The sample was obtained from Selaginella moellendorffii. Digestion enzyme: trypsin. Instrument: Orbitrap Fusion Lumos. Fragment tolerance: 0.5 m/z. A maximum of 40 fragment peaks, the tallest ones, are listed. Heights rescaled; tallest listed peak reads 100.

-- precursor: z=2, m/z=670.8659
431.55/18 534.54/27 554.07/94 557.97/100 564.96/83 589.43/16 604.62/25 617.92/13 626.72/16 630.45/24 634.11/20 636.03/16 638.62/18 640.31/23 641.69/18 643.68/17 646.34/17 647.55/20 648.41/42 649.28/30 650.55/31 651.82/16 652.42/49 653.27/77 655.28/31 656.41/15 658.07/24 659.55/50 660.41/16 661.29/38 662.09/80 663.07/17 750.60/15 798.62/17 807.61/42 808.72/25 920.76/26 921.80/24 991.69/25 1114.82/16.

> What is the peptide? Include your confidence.
#1 VIHAIGPVYEDK 0.99

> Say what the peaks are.
564.96 = y10^2 | 662.09 = precursor-H2O^2 | 653.27 = y5 | 807.61 = y7 | 534.54 = b5 | 920.76 = y8 | 808.72 = y7+i | 991.69 = y9 | 750.60 = y6

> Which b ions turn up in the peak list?
b5.

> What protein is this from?
Macro domain-containing protein (SELMODRAFT_107247, D8S1X2), residues 123 to 134.